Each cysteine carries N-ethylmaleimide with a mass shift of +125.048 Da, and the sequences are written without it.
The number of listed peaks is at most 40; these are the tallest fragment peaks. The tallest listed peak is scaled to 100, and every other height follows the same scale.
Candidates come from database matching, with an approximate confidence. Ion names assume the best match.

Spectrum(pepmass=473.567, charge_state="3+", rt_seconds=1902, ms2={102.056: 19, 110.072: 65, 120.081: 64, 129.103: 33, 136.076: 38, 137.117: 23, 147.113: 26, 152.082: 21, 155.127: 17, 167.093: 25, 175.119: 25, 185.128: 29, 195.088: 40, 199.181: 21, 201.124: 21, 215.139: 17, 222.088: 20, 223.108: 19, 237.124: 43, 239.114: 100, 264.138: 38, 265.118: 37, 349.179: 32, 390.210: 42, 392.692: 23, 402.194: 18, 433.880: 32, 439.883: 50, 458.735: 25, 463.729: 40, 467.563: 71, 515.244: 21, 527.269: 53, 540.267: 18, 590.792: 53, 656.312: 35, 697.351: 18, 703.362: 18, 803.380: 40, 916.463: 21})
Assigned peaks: 175.119 -> y1 +R, 390.210 -> y3 +NT, 527.269 -> y4 +H, 264.138 -> y4++, 656.312 -> y5 +E, 803.380 -> y6 +F, 402.194 -> y6++, 916.463 -> y7 +L, 458.735 -> y7++, 540.267 -> y8++ +Y, 590.792 -> y9++ +T, 439.883 -> y10+++ +H, 239.114 -> b2 +TH, 515.244 -> b8++, 467.563 -> precursor-H2O+++, 237.124 -> TY-CO internal, 265.118 -> TY internal, 102.056 -> immonium E, 110.072 -> immonium H, 120.081 -> immonium F, 136.076 -> immonium Y
Best hit: THTYLFEHNTR, 99%
Elemental formula: C63H91N19O19
Theoretical neutral mass: 1417.6739 Da
Bonds covered: 9 of 10
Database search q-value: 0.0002
Precursor neutral mass: 1417.679 Da
Residues whose order the peaks leave open: N9-T10

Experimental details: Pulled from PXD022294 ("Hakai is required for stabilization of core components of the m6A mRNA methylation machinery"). Species of origin: Drosophila melanogaster. Protein cleavage by trypsin. The instrument in this experiment was Q Exactive Plus; ions were fragmented by HCD.